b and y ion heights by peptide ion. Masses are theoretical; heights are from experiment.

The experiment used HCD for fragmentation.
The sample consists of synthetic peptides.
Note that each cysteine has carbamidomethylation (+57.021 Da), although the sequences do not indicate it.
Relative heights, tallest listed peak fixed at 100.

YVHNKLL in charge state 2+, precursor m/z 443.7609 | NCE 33
  m/z 132.102: 51 "y1"
  m/z 245.186: 17 "y2"
  m/z 263.139: 22 "b2"
  m/z 312.695: 100 "y5++"
  m/z 321.672: 11 "b5++"
  m/z 362.229: 25 "y6++"
  m/z 373.281: 17 "y3"
  m/z 378.214: 16 "b6++"
  m/z 400.198: 53 "b3"
  m/z 487.324: 20 "y4"
  m/z 514.241: 17 "b4"
  m/z 624.383: 75 "y5"
  m/z 642.336: 29 "b5"
  m/z 723.451: 9 "y6"
  m/z 755.420: 10 "b6"

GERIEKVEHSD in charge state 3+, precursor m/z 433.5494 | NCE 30
  m/z 134.045: 13 "y1"
  m/z 187.071: 7 "b2"
  m/z 221.077: 40 "y2"
  m/z 293.627: 6 "y5++"
  m/z 343.172: 22 "b3"
  m/z 357.674: 5 "y6++"
  m/z 358.136: 20 "y3"
  m/z 406.735: 13 "b7++"
  m/z 456.257: 18 "b4"
  m/z 471.256: 7 "b8++"
  m/z 487.178: 18 "y4"
  m/z 539.786: 100 "b9++"
  m/z 556.788: 8 "y9++"
  m/z 583.302: 6 "b10++"
  m/z 585.299: 58 "b5"
  m/z 586.247: 21 "y5"
  m/z 713.394: 18 "b6"

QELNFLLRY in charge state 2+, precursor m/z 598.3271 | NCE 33
  m/z 182.081: 3 "y1"
  m/z 258.108: 27 "b2"
  m/z 338.182: 31 "y2"
  m/z 371.193: 9 "b3"
  m/z 451.266: 54 "y3"
  m/z 485.235: 1 "b4"
  m/z 507.790: 33 "b8++"
  m/z 564.350: 63 "y4"
  m/z 711.419: 67 "y5"
  m/z 825.462: 90 "y6"
  m/z 938.546: 100 "y7"
  m/z 1067.588: 17 "y8"

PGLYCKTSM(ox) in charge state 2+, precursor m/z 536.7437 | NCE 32
  m/z 155.081: 100 "b2"
  m/z 166.053: 76 "y1"
  m/z 253.085: 52 "y2"
  m/z 268.166: 46 "b3"
  m/z 354.133: 7 "y3"
  m/z 410.705: 4 "b7++"
  m/z 431.229: 8 "b4"
  m/z 482.228: 23 "y4"
  m/z 642.259: 45 "y5"
  m/z 719.354: 5 "b6"
  m/z 805.322: 44 "y6"
  m/z 907.434: 8 "b8"
  m/z 918.406: 12 "y7"
  m/z 975.427: 41 "y8"

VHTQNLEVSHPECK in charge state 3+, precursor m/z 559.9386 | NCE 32
  m/z 147.113: 16 "y1"
  m/z 237.135: 77 "b2"
  m/z 290.646: 3 "b5++"
  m/z 307.143: 30 "y2"
  m/z 335.652: 11 "y5++"
  m/z 338.182: 9 "b3"
  m/z 379.169: 9 "y6++"
  m/z 428.703: 9 "y7++"
  m/z 533.239: 100 "y4"
  m/z 580.284: 17 "b5"
  m/z 606.788: 4 "y10++"
  m/z 670.298: 11 "y5"
  m/z 693.368: 16 "b6"
  m/z 721.341: 32 "y12++"
  m/z 757.330: 35 "y6"
  m/z 766.352: 4 "b13++"
  m/z 822.410: 19 "b7"
  m/z 856.398: 29 "y7"
  m/z 985.441: 19 "y8"
  m/z 1008.511: 2 "b9"
  m/z 1098.525: 8 "y9"
  m/z 1212.568: 15 "y10"

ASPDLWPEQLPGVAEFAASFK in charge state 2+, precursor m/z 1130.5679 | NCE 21
  m/z 371.156: 2 "b4"
  m/z 381.213: 3 "y3"
  m/z 452.250: 3 "y4"
  m/z 484.240: 20 "b5"
  m/z 523.287: 2 "y5"
  m/z 670.320: 100 "b6"
  m/z 767.372: 2 "b7"
  m/z 795.912: 14 "y15++"
  m/z 799.398: 2 "y7"
  m/z 870.436: 6 "y8"
  m/z 888.951: 21 "y16++"
  m/z 896.415: 2 "b8"
  m/z 945.493: 2 "y17++"
  m/z 1024.473: 6 "b9"
  m/z 1051.533: 27 "y19++"
  m/z 1123.578: 39 "y11"
  m/z 1137.557: 23 "b10"
  m/z 1236.662: 8 "y12"
  m/z 1364.721: 3 "y13"
  m/z 1390.700: 2 "b13"
  m/z 1493.763: 2 "y14"
  m/z 1590.816: 76 "y15"
  m/z 1776.896: 5 "y16"

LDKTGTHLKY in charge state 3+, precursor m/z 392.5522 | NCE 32
  m/z 182.081: 72 "y1"
  m/z 229.118: 25 "b2"
  m/z 258.145: 9 "b5++"
  m/z 280.663: 14 "y4++"
  m/z 310.176: 91 "y2"
  m/z 331.187: 9 "y5++"
  m/z 359.698: 8 "y6++"
  m/z 377.198: 5 "b7++"
  m/z 410.222: 29 "y7++"
  m/z 423.260: 23 "y3"
  m/z 458.261: 5 "b4"
  m/z 474.269: 29 "y8++"
  m/z 531.783: 29 "y9++"
  m/z 560.319: 30 "y4"
  m/z 616.330: 5 "b6"
  m/z 661.367: 9 "y5"
  m/z 718.388: 39 "y6"
  m/z 753.389: 37 "b7"
  m/z 819.436: 100 "y7"

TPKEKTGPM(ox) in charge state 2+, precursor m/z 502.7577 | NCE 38
  m/z 166.053: 100 "y1"
  m/z 199.108: 40 "b2"
  m/z 263.106: 78 "y2"
  m/z 320.127: 22 "y3"
  m/z 327.203: 8 "b3"
  m/z 371.708: 17 "b7++"
  m/z 403.707: 38 "y7++"
  m/z 420.235: 62 "b8++"
  m/z 421.175: 19 "y4"
  m/z 452.234: 91 "y8++"
  m/z 549.270: 22 "y5"
  m/z 678.313: 54 "y6"
  m/z 742.409: 35 "b7"
  m/z 806.408: 46 "y7"
  m/z 839.462: 12 "b8"
  m/z 903.460: 22 "y8"

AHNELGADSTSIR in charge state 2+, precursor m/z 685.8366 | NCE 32
  m/z 175.119: 8 "y1"
  m/z 209.103: 100 "b2"
  m/z 288.203: 1 "y2"
  m/z 323.146: 20 "b3"
  m/z 375.235: 2 "y3"
  m/z 452.189: 25 "b4"
  m/z 476.283: 1 "y4"
  m/z 563.315: 25 "y5"
  m/z 565.273: 11 "b5"
  m/z 622.294: 3 "b6"
  m/z 650.318: 28 "y12++"
  m/z 678.342: 10 "y6"
  m/z 693.331: 2 "b7"
  m/z 749.379: 6 "y7"
  m/z 806.400: 61 "y8"
  m/z 808.358: 2 "b8"
  m/z 919.484: 39 "y9"
  m/z 1048.527: 28 "y10"
  m/z 1162.570: 99 "y11"

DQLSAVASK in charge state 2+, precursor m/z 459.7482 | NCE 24
  m/z 147.113: 3 "y1"
  m/z 234.145: 8 "y2"
  m/z 244.093: 77 "b2"
  m/z 305.182: 15 "y3"
  m/z 338.205: 2 "y7++"
  m/z 357.177: 8 "b3"
  m/z 402.235: 1 "y8++"
  m/z 404.250: 10 "y4"
  m/z 444.209: 2 "b4"
  m/z 475.287: 17 "y5"
  m/z 562.320: 85 "y6"
  m/z 675.404: 100 "y7"

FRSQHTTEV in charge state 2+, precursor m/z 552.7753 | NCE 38
  m/z 118.086: 8 "y1"
  m/z 247.129: 8 "y2"
  m/z 304.177: 11 "b2"
  m/z 328.667: 86 "b5++"
  m/z 348.177: 11 "y3"
  m/z 357.674: 11 "y6++"
  m/z 379.191: 63 "b6++"
  m/z 391.209: 13 "b3"
  m/z 429.714: 14 "b7++"
  m/z 449.224: 9 "y4"
  m/z 494.236: 18 "b8++"
  m/z 519.267: 94 "b4"
  m/z 656.326: 100 "b5"
  m/z 757.374: 10 "b6"